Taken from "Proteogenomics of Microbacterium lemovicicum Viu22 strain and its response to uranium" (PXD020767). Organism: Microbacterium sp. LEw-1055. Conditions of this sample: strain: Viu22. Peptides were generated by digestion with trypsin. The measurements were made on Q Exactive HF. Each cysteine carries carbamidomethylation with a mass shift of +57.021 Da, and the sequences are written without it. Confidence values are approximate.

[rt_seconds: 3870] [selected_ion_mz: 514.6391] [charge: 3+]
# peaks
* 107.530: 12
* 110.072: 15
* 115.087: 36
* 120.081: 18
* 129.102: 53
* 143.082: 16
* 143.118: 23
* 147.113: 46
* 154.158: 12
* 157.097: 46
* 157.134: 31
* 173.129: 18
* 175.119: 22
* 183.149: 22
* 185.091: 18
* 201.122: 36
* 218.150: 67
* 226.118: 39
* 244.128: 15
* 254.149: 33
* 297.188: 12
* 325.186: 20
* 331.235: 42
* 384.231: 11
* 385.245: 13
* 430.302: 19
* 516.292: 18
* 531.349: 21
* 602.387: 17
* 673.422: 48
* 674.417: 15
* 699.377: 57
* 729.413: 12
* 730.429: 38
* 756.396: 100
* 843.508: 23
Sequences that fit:
1. LNRVTDGIAATVLAK (99%)
Formula: C67H120N20O21; Monoisotopic mass: 1540.8937 Da; Error: +1.2 ppm; Backbone bonds with an ion: 10 of 14; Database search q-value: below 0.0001
Identified fragments: 115.09 internal AA-CO, 129.10 y1-H2O, 143.08 internal AA, 147.11 y1, 201.12 y2-NH3, 218.15 y2, 226.12 internal AAT-H2O, 244.13 internal AAT, 331.24 y3, 384.23 b3, 385.25 y8-NH3^2+, 430.30 y4, 531.35 y5, 602.39 y6, 673.42 y7, 699.38 b6, 756.40 b7